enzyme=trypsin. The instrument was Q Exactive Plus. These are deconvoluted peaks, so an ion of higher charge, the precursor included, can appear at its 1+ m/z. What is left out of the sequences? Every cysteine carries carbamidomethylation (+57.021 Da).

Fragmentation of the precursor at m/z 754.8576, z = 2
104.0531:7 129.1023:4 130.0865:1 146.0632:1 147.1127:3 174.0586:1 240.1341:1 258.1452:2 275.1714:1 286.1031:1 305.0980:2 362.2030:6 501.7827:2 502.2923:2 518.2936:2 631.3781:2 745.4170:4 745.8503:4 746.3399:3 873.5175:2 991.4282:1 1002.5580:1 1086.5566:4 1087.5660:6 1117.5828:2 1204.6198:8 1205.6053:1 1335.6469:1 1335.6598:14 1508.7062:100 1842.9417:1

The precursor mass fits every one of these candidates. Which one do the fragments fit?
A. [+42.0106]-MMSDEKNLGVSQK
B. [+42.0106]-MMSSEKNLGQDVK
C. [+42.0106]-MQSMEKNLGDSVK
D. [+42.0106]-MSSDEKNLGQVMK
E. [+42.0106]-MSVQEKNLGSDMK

(A)

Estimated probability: 0.99
Identified fragments: {"1508.7062": "precursor", "1335.6598": "y12", "1204.6198": "y11", "104.0531": "immonium M", "362.2030": "y3", "745.8503": "precursor-H2O 2+", "745.4170": "y7", "129.1023": "y1-H2O", "147.1127": "y1", "746.3399": "precursor-NH3 2+", "518.2936": "y5", "305.0980": "b2", "873.5175": "y8", "501.7827": "y9 2+", "1117.5828": "y10", "631.3781": "y6", "258.1452": "y2-NH3", "1002.5580": "y9", "146.0632": "a1", "275.1714": "y2", "991.4282": "b8", "174.0586": "b1", "130.0865": "y1-NH3"}